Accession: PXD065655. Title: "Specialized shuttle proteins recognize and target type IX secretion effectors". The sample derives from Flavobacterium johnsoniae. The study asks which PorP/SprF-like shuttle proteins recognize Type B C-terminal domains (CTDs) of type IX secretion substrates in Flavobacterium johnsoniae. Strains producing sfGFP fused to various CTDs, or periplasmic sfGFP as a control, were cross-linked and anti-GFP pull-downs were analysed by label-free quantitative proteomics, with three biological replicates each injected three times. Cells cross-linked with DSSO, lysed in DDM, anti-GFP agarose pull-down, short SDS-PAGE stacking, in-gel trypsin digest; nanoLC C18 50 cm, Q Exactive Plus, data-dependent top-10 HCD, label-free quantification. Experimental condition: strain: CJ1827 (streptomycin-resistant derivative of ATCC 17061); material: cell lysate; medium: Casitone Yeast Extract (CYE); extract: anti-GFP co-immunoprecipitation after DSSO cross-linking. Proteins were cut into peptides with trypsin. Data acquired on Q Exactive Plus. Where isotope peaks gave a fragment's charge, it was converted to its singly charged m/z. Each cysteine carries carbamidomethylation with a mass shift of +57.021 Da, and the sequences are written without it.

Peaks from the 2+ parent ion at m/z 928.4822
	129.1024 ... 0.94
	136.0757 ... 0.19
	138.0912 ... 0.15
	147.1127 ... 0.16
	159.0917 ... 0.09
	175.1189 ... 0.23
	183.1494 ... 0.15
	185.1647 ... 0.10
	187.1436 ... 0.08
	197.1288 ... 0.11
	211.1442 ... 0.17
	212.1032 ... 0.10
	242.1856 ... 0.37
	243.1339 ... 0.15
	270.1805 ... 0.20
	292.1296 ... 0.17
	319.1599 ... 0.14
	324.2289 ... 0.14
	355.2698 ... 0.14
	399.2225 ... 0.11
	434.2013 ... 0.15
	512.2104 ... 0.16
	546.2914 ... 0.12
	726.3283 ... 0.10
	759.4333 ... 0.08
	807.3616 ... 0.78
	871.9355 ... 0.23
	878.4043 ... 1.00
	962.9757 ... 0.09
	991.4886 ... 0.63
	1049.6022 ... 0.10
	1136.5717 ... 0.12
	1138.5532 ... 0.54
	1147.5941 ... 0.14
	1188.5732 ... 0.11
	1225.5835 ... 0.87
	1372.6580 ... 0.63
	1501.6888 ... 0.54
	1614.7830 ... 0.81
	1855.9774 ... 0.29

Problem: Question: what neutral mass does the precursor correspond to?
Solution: With 1.00728 as the proton mass, (m/z − 1.00728) × 2 = 1854.950 Da.

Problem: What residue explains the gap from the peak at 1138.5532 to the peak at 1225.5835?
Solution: The peaks are 87.0303 apart, matching serine (S) with residue mass 87.0320.

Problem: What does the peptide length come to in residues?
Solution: Peptide length = 16 residues.

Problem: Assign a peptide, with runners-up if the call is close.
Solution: IKIEFSFIAPFEGSDR, confident, 99%

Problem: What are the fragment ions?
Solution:
m/z 878.4043: y8
m/z 1225.5835: y11
m/z 1614.7830: y14
m/z 807.3616: y7
m/z 1372.6580: y12
m/z 991.4886: y9
m/z 1501.6888: y13
m/z 1138.5532: y10
m/z 242.1856: b2
m/z 871.9355: y15^2
m/z 175.1189: y1
m/z 434.2013: y4
m/z 243.1339: int IE
m/z 355.2698: b3
m/z 1049.6022: b9